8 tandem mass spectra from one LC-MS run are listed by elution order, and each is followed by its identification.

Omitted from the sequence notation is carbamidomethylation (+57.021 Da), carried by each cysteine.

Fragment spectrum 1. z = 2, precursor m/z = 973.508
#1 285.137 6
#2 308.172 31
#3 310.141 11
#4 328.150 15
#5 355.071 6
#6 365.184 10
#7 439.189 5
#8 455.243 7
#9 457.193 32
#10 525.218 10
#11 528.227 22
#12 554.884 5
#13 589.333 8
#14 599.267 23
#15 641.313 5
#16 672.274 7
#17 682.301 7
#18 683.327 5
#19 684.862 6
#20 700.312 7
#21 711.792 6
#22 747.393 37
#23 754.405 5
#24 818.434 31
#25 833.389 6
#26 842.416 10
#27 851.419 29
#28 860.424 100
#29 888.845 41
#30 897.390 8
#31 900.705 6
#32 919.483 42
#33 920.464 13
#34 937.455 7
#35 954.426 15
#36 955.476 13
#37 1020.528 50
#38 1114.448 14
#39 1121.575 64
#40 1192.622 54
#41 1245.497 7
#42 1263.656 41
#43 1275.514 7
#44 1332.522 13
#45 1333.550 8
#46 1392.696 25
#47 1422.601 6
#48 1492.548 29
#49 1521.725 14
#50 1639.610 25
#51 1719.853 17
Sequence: LLPTEEAATTTAGTTALER (99%)
PTMs: none
Explained intensity: 64%
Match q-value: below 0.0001
Protein: Non-ribosomal peptide synthase MxcG (MXAN_3643, Q1D693)
Observed mass: 1945.001 Da
Identified fragments:
#1 285.137 6 none
#2 308.172 31 none
#3 310.141 11 int PTE-H2O
#4 328.150 15 int PTE
#5 355.071 6 none
#6 365.184 10 none
#7 439.189 5 none
#8 455.243 7 none
#9 457.193 32 int PTEE
#10 525.218 10 none
#11 528.227 22 int PTEEA
#12 554.884 5 none
#13 589.333 8 y5
#14 599.267 23 int PTEEAA
#15 641.313 5 none
#16 672.274 7 none
#17 682.301 7 none
#18 683.327 5 none
#19 684.862 6 none
#20 700.312 7 none
#21 711.792 6 none
#22 747.393 37 y7
#23 754.405 5 b7
#24 818.434 31 y8
#25 833.389 6 none
#26 842.416 10 none
#27 851.419 29 y17-H2O++
#28 860.424 100 y17++
#29 888.845 41 none
#30 897.390 8 none
#31 900.705 6 none
#32 919.483 42 y9
#33 920.464 13 none
#34 937.455 7 none
#35 954.426 15 none
#36 955.476 13 none
#37 1020.528 50 y10
#38 1114.448 14 none
#39 1121.575 64 y11
#40 1192.622 54 y12
#41 1245.497 7 none
#42 1263.656 41 y13
#43 1275.514 7 none
#44 1332.522 13 none
#45 1333.550 8 none
#46 1392.696 25 y14
#47 1422.601 6 none
#48 1492.548 29 none
#49 1521.725 14 y15
#50 1639.610 25 none
#51 1719.853 17 y17

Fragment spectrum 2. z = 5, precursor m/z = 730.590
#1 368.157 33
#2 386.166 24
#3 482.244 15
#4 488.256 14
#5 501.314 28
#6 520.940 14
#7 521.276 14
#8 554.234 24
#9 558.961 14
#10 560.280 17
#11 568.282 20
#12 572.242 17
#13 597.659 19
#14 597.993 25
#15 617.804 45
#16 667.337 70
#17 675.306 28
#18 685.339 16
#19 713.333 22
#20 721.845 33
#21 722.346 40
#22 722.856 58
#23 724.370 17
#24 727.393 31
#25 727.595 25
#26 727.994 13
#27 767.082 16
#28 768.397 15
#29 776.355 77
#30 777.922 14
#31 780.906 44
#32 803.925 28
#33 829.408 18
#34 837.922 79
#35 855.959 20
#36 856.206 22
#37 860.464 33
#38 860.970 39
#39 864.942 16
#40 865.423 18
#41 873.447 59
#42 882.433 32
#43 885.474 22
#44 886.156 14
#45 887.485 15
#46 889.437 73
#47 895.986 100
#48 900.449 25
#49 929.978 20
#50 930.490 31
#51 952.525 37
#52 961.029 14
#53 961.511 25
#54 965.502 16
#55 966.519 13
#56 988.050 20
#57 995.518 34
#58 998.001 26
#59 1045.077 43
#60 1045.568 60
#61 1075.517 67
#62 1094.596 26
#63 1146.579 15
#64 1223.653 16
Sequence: KTPQSPEGGIVEKPGTIALANVQVVCAKCDKPTR (90%)
PTMs: only the fixed ones
Explained intensity: 53%
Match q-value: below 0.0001
Protein: Large ribosomal subunit protein uL24 (rplX, Q1D764)
Observed mass: 3647.914 Da
Identified fragments:
#1 368.157 33 none
#2 386.166 24 none
#3 482.244 15 none
#4 488.256 14 y8++
#5 501.314 28 y4
#6 520.940 14 y13+++
#7 521.276 14 y13+++ iso1
#8 554.234 24 none
#9 558.961 14 y14+++
#10 560.280 17 none
#11 568.282 20 y9++
#12 572.242 17 none
#13 597.659 19 b18+++
#14 597.993 25 b18+++ iso1
#15 617.804 45 y10++
#16 667.337 70 y11++
#17 675.306 28 none
#18 685.339 16 none
#19 713.333 22 none
#20 721.845 33 none
#21 722.346 40 none
#22 722.856 58 y12-NH3++
#23 724.370 17 none
#24 727.393 31 none
#25 727.595 25 none
#26 727.994 13 none
#27 767.082 16 none
#28 768.397 15 b7
#29 776.355 77 none
#30 777.922 14 none
#31 780.906 44 y13++
#32 803.925 28 b16++
#33 829.408 18 y14-NH3++
#34 837.922 79 y14++
#35 855.959 20 none
#36 856.206 22 none
#37 860.464 33 b17++
#38 860.970 39 b17++ iso1
#39 864.942 16 y15-NH3++
#40 865.423 18 none
#41 873.447 59 y15++
#42 882.433 32 b9
#43 885.474 22 y24+++
#44 886.156 14 none
#45 887.485 15 b18-NH3++
#46 889.437 73 none
#47 895.986 100 b18++
#48 900.449 25 none
#49 929.978 20 y16++
#50 930.490 31 none
#51 952.525 37 b19++
#52 961.029 14 none
#53 961.511 25 none
#54 965.502 16 y17++
#55 966.519 13 none
#56 988.050 20 b20++
#57 995.518 34 b10
#58 998.001 26 none
#59 1045.077 43 b21++
#60 1045.568 60 none
#61 1075.517 67 none
#62 1094.596 26 b11
#63 1146.579 15 none
#64 1223.653 16 none

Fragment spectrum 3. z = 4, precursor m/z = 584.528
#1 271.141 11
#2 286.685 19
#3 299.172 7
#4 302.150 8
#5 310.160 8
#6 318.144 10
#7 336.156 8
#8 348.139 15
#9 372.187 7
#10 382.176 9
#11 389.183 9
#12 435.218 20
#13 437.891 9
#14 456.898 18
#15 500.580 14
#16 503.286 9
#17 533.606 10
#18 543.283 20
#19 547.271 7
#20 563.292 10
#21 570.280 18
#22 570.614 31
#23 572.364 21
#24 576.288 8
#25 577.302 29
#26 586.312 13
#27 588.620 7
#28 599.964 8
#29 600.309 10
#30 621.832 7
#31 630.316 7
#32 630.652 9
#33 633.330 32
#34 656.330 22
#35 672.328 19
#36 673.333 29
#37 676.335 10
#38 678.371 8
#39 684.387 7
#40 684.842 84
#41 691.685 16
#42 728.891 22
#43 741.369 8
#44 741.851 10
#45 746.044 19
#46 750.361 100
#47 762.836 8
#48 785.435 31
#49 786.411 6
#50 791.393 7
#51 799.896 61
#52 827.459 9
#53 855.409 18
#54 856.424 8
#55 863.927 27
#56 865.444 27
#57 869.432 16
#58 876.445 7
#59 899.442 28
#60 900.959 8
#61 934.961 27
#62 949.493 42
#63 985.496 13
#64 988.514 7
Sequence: MSFTAAQVMGPEHGGFDGALRR (90%)
PTMs: none
Explained intensity: 52%
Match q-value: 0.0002
Observed mass: 2334.083 Da
Identified fragments:
#1 271.141 11 int AAQ
#2 286.685 19 y5++
#3 299.172 7 int AQV
#4 302.150 8 none
#5 310.160 8 none
#6 318.144 10 int SFT-H2O
#7 336.156 8 int SFT
#8 348.139 15 b3-H2O
#9 372.187 7 int TAAQ
#10 382.176 9 none
#11 389.183 9 none
#12 435.218 20 none
#13 437.891 9 y12+++
#14 456.898 18 y13+++
#15 500.580 14 y14+++
#16 503.286 9 none
#17 533.606 10 y15+++
#18 543.283 20 y10++
#19 547.271 7 none
#20 563.292 10 none
#21 570.280 18 none
#22 570.614 31 none
#23 572.364 21 y5
#24 576.288 8 y16+++
#25 577.302 29 none
#26 586.312 13 none
#27 588.620 7 none
#28 599.964 8 y17+++
#29 600.309 10 none
#30 621.832 7 none
#31 630.316 7 none
#32 630.652 9 none
#33 633.330 32 none
#34 656.330 22 y12++
#35 672.328 19 none
#36 673.333 29 none
#37 676.335 10 y13-NH3++
#38 678.371 8 none
#39 684.387 7 none
#40 684.842 84 y13++
#41 691.685 16 none
#42 728.891 22 none
#43 741.369 8 none
#44 741.851 10 y14-NH3++
#45 746.044 19 none
#46 750.361 100 y14++
#47 762.836 8 none
#48 785.435 31 none
#49 786.411 6 none
#50 791.393 7 y15-NH3++
#51 799.896 61 y15++
#52 827.459 9 none
#53 855.409 18 y16-NH3++
#54 856.424 8 none
#55 863.927 27 y16++
#56 865.444 27 none
#57 869.432 16 none
#58 876.445 7 none
#59 899.442 28 y17++
#60 900.959 8 none
#61 934.961 27 y18++
#62 949.493 42 none
#63 985.496 13 y19++
#64 988.514 7 none

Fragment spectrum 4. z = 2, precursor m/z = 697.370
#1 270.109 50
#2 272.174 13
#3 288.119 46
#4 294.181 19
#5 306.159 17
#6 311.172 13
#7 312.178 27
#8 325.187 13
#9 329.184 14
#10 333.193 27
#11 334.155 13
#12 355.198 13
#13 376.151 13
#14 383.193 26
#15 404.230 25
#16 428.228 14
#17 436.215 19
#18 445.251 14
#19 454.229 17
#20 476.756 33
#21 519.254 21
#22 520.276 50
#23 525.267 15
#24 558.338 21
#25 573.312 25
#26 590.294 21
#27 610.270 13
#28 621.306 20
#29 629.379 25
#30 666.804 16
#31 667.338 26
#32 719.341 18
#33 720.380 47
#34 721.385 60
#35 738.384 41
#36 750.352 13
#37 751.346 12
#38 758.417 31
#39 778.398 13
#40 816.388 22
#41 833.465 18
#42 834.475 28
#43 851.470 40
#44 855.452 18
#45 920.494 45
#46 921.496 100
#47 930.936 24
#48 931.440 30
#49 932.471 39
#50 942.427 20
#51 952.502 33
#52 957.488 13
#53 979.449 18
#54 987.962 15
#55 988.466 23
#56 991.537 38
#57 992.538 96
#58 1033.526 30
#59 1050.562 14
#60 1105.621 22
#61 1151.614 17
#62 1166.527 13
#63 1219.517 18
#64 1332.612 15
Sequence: ELTQALAFPEFK (99%)
PTMs: none
Explained intensity: 20%
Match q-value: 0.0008
Protein: 2,3-bisphosphoglycerate-independent phosphoglycerate mutase (gpmI, Q1DCX8)
Observed mass: 1392.725 Da
Identified fragments:
#1 270.109 50 none
#2 272.174 13 none
#3 288.119 46 none
#4 294.181 19 y2
#5 306.159 17 none
#6 311.172 13 none
#7 312.178 27 none
#8 325.187 13 none
#9 329.184 14 none
#10 333.193 27 none
#11 334.155 13 none
#12 355.198 13 none
#13 376.151 13 none
#14 383.193 26 none
#15 404.230 25 none
#16 428.228 14 none
#17 436.215 19 none
#18 445.251 14 none
#19 454.229 17 b4-H2O
#20 476.756 33 none
#21 519.254 21 none
#22 520.276 50 y4
#23 525.267 15 b5-H2O
#24 558.338 21 none
#25 573.312 25 none
#26 590.294 21 none
#27 610.270 13 none
#28 621.306 20 none
#29 629.379 25 none
#30 666.804 16 none
#31 667.338 26 y5
#32 719.341 18 none
#33 720.380 47 y6-H2O
#34 721.385 60 none
#35 738.384 41 y6
#36 750.352 13 none
#37 751.346 12 none
#38 758.417 31 none
#39 778.398 13 none
#40 816.388 22 none
#41 833.465 18 y7-H2O
#42 834.475 28 none
#43 851.470 40 y7
#44 855.452 18 none
#45 920.494 45 none
#46 921.496 100 none
#47 930.936 24 none
#48 931.440 30 none
#49 932.471 39 none
#50 942.427 20 none
#51 952.502 33 none
#52 957.488 13 none
#53 979.449 18 none
#54 987.962 15 none
#55 988.466 23 none
#56 991.537 38 none
#57 992.538 96 none
#58 1033.526 30 y9-NH3
#59 1050.562 14 y9
#60 1105.621 22 none
#61 1151.614 17 y10
#62 1166.527 13 none
#63 1219.517 18 none
#64 1332.612 15 none
Another precursor seems to contribute: DATLASLFQAQAR (2+), giving b3 288.119, y4 445.251, y5 573.312, y8 920.494, y9 991.537

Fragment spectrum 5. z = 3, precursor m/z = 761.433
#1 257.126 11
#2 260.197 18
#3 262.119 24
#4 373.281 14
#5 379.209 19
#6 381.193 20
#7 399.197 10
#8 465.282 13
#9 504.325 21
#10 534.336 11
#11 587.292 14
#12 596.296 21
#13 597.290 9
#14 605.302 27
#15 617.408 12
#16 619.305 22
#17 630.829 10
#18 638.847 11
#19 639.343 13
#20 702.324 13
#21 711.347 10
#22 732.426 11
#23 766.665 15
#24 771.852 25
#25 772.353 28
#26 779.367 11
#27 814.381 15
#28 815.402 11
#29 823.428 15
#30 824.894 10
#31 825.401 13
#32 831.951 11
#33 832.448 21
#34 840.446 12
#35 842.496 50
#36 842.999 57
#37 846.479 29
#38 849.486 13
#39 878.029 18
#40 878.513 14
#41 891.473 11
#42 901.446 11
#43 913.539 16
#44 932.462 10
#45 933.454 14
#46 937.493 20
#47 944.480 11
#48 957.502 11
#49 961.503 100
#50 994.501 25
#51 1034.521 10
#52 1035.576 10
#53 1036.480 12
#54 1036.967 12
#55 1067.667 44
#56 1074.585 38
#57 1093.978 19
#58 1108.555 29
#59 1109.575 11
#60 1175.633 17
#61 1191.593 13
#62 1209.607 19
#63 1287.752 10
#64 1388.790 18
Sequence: VTAGQAAPVVTGYPAILEQIRK (90%)
PTMs: none
Explained intensity: 19%
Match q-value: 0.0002
Observed mass: 2281.277 Da
Identified fragments:
#1 257.126 11 none
#2 260.197 18 none
#3 262.119 24 none
#4 373.281 14 none
#5 379.209 19 none
#6 381.193 20 none
#7 399.197 10 none
#8 465.282 13 none
#9 504.325 21 none
#10 534.336 11 y9++
#11 587.292 14 none
#12 596.296 21 none
#13 597.290 9 none
#14 605.302 27 none
#15 617.408 12 none
#16 619.305 22 none
#17 630.829 10 none
#18 638.847 11 none
#19 639.343 13 none
#20 702.324 13 none
#21 711.347 10 none
#22 732.426 11 none
#23 766.665 15 none
#24 771.852 25 none
#25 772.353 28 none
#26 779.367 11 none
#27 814.381 15 none
#28 815.402 11 none
#29 823.428 15 none
#30 824.894 10 none
#31 825.401 13 none
#32 831.951 11 none
#33 832.448 21 none
#34 840.446 12 none
#35 842.496 50 y15++
#36 842.999 57 y15++ iso1
#37 846.479 29 none
#38 849.486 13 none
#39 878.029 18 y16++
#40 878.513 14 none
#41 891.473 11 none
#42 901.446 11 none
#43 913.539 16 y17++
#44 932.462 10 none
#45 933.454 14 none
#46 937.493 20 none
#47 944.480 11 none
#48 957.502 11 none
#49 961.503 100 none
#50 994.501 25 none
#51 1034.521 10 none
#52 1035.576 10 none
#53 1036.480 12 none
#54 1036.967 12 none
#55 1067.667 44 y9
#56 1074.585 38 none
#57 1093.978 19 none
#58 1108.555 29 none
#59 1109.575 11 none
#60 1175.633 17 none
#61 1191.593 13 none
#62 1209.607 19 none
#63 1287.752 10 y11
#64 1388.790 18 y12
Another precursor seems to contribute: IITHPNFNGNTLDNDIMLIK (3+), giving y2 260.197, y3 373.281, b4 465.282, y4 504.325, y5 617.408, y7 846.479, b8 937.493, b10 1108.555, b11 1209.607

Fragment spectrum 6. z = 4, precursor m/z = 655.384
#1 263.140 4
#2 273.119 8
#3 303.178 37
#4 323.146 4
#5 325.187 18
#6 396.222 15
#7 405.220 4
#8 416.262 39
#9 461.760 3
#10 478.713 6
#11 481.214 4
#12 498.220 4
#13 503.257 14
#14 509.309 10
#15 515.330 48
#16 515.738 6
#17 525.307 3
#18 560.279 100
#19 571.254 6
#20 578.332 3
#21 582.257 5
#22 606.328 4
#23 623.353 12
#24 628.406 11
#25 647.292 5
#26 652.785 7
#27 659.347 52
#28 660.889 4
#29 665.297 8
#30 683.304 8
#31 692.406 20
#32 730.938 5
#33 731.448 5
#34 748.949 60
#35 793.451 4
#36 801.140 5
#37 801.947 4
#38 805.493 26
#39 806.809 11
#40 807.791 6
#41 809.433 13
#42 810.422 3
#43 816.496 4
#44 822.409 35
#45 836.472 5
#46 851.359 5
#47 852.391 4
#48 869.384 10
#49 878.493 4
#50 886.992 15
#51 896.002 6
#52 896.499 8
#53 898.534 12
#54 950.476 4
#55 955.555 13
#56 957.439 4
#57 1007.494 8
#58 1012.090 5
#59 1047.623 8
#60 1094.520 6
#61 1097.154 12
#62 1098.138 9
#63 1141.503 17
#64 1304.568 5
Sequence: TVPQVAINWLLQRPSVSTIVIGAR (99%)
PTMs: none
Explained intensity: 45%
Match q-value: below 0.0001
Observed mass: 2617.507 Da
Identified fragments:
#1 263.140 4 none
#2 273.119 8 none
#3 303.178 37 y3
#4 323.146 4 none
#5 325.187 18 int VPQ
#6 396.222 15 int PQVA
#7 405.220 4 none
#8 416.262 39 y4
#9 461.760 3 none
#10 478.713 6 none
#11 481.214 4 none
#12 498.220 4 none
#13 503.257 14 none
#14 509.309 10 int PQVAI
#15 515.330 48 y5
#16 515.738 6 none
#17 525.307 3 b5
#18 560.279 100 none
#19 571.254 6 none
#20 578.332 3 b6-H2O
#21 582.257 5 none
#22 606.328 4 none
#23 623.353 12 int PQVAIN
#24 628.406 11 y6
#25 647.292 5 none
#26 652.785 7 none
#27 659.347 52 none
#28 660.889 4 none
#29 665.297 8 none
#30 683.304 8 none
#31 692.406 20 y13++
#32 730.938 5 none
#33 731.448 5 none
#34 748.949 60 y14++
#35 793.451 4 none
#36 801.140 5 none
#37 801.947 4 none
#38 805.493 26 y15++
#39 806.809 11 y22+++
#40 807.791 6 none
#41 809.433 13 none
#42 810.422 3 none
#43 816.496 4 y8
#44 822.409 35 none
#45 836.472 5 none
#46 851.359 5 none
#47 852.391 4 none
#48 869.384 10 none
#49 878.493 4 none
#50 886.992 15 none
#51 896.002 6 none
#52 896.499 8 none
#53 898.534 12 y16++
#54 950.476 4 none
#55 955.555 13 y17++
#56 957.439 4 none
#57 1007.494 8 none
#58 1012.090 5 y18++
#59 1047.623 8 y19++
#60 1094.520 6 none
#61 1097.154 12 y20++
#62 1098.138 9 none
#63 1141.503 17 none
#64 1304.568 5 none
Another precursor seems to contribute: NAHSATTWSGQYVGGAEAR (3+), giving b3 323.146, b5 481.214, y5 503.257, y6 560.279, y7 659.347, y8 822.409, y9 950.476, y10 1007.494, y11 1094.520, b11 1141.503, b12 1304.568

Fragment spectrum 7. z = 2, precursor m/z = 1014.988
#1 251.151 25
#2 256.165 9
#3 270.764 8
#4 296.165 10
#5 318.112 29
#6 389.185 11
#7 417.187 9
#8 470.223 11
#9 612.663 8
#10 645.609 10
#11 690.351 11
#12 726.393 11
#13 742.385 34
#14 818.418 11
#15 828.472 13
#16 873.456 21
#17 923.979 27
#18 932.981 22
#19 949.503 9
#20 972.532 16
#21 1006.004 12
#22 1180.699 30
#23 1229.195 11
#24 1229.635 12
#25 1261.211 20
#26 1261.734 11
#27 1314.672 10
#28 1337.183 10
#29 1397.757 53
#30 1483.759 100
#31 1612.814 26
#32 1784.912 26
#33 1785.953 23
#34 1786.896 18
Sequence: GMEVEPGDELVFQIFYR (90%)
PTMs: none
Explained intensity: 36%
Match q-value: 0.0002
Protein: Transcription termination/antitermination protein NusA (nusA, A0AAE6KRH6)
Observed mass: 2027.961 Da
Identified fragments:
#1 251.151 25 none
#2 256.165 9 none
#3 270.764 8 none
#4 296.165 10 none
#5 318.112 29 b3
#6 389.185 11 none
#7 417.187 9 none
#8 470.223 11 none
#9 612.663 8 none
#10 645.609 10 none
#11 690.351 11 none
#12 726.393 11 y5
#13 742.385 34 y12++
#14 818.418 11 none
#15 828.472 13 none
#16 873.456 21 y6
#17 923.979 27 none
#18 932.981 22 none
#19 949.503 9 none
#20 972.532 16 y7
#21 1006.004 12 none
#22 1180.699 30 none
#23 1229.195 11 none
#24 1229.635 12 none
#25 1261.211 20 none
#26 1261.734 11 none
#27 1314.672 10 none
#28 1337.183 10 none
#29 1397.757 53 none
#30 1483.759 100 y12
#31 1612.814 26 y13
#32 1784.912 26 none
#33 1785.953 23 none
#34 1786.896 18 none

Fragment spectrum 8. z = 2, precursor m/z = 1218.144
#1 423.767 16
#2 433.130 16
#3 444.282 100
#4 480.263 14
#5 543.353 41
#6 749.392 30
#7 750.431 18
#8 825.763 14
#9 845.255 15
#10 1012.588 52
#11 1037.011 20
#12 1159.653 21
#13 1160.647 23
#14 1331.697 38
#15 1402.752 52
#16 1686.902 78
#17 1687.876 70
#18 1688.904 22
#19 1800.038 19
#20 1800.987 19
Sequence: GVGFFQIGGGIAGDFPICVVPSIK (90%)
PTMs: only the fixed ones
Explained intensity: 64%
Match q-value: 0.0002
Observed mass: 2434.273 Da
Identified fragments:
#1 423.767 16 none
#2 433.130 16 none
#3 444.282 100 y4
#4 480.263 14 none
#5 543.353 41 y5
#6 749.392 30 b7
#7 750.431 18 none
#8 825.763 14 none
#9 845.255 15 none
#10 1012.588 52 y9
#11 1037.011 20 none
#12 1159.653 21 y10
#13 1160.647 23 y10 iso1
#14 1331.697 38 y12
#15 1402.752 52 y13
#16 1686.902 78 y17
#17 1687.876 70 none
#18 1688.904 22 none
#19 1800.038 19 none
#20 1800.987 19 none

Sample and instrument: This sample is of Myxococcus xanthus origin. Sample conditions: material: cells; treatment: biotin 100 µM and cephalexin 35 µg/ml; time: 4 h; medium: 1% CTT liquid medium; extract: streptavidin enrichment of biotinylated proteins, on-bead tryptic digest. Enzyme: trypsin. Mass spectrometer: Orbitrap Exploris 480. Fragmentation method: HCD.